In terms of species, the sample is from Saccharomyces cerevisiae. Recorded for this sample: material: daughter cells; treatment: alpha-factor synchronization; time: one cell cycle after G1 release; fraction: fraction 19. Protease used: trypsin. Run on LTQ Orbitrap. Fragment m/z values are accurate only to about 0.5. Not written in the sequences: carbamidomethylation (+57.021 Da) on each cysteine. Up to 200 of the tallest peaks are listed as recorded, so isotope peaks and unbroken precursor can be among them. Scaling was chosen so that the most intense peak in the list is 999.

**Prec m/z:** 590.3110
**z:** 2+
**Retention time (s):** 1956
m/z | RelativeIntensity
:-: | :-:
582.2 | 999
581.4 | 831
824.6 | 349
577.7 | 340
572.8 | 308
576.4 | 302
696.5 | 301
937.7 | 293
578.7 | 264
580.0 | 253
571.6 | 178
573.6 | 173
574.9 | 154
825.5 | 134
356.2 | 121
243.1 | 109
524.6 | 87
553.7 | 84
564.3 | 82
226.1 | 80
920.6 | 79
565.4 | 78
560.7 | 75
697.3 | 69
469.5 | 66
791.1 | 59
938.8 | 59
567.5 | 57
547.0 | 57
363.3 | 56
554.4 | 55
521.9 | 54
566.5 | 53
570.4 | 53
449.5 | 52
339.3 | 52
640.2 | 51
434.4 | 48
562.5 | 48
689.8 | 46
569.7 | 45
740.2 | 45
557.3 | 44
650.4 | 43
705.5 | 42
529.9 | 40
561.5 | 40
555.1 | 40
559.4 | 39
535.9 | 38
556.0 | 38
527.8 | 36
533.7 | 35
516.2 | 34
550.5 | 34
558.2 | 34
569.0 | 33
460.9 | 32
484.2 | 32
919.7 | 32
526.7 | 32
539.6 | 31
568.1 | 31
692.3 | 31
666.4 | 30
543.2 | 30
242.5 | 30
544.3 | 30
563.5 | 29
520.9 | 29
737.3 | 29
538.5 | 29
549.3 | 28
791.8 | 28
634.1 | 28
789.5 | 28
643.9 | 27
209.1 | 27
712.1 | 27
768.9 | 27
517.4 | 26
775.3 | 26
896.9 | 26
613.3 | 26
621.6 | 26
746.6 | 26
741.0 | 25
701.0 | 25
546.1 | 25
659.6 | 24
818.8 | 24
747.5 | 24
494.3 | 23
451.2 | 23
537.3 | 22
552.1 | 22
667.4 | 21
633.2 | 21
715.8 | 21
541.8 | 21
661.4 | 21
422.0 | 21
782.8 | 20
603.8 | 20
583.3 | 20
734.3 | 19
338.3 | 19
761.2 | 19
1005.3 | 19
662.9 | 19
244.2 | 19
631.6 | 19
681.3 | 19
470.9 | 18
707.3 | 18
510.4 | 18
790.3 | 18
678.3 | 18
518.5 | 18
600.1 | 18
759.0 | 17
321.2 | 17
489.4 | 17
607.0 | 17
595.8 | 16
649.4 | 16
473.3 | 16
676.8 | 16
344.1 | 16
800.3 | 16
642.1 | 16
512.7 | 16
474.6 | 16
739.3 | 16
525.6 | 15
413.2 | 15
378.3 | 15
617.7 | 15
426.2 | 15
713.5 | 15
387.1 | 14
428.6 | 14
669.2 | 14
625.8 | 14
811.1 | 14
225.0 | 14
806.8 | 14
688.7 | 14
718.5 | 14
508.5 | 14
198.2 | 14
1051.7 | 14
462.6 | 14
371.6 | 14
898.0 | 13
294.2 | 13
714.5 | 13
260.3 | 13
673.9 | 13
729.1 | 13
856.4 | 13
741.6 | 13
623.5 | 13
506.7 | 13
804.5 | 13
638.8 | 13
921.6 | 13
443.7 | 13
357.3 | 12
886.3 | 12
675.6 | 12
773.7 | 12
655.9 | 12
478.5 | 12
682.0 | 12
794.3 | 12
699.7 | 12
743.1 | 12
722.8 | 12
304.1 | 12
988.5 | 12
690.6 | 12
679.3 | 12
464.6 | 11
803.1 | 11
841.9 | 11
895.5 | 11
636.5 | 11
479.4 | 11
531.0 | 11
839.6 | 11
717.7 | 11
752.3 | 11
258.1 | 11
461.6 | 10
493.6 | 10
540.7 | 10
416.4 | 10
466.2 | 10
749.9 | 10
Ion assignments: 363.3 = y3 | 434.4 = y4 | 696.5 = y6 | 824.6 = y7 | 937.7 = y8 | 243.1 = b2 | 356.2 = b3 | 746.6 = b6 | 564.3 = y5-NH3 | 524.6 = y9-H2O++ | 226.1 = b2-NH3 | 339.3 = b3-NH3 | 357.3 = b3 isotope | 697.3 = y6 isotope | 825.5 = y7 isotope | 938.8 = y8 isotope
Top candidate: NQIKDFASTR
Reliability: very high
Competing matches: -
Chemical formula: C50H82N16O17; Calculated mass: 1178.6044 Da; Explained intensity: 19%; Bonds covered: 5 of 9; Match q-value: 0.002; Taxon: Saccharomyces cerevisiae; Precursor neutral mass: 1178.607 Da; Stretches of unproven order: N1-Q2, D5-F6, S8-R10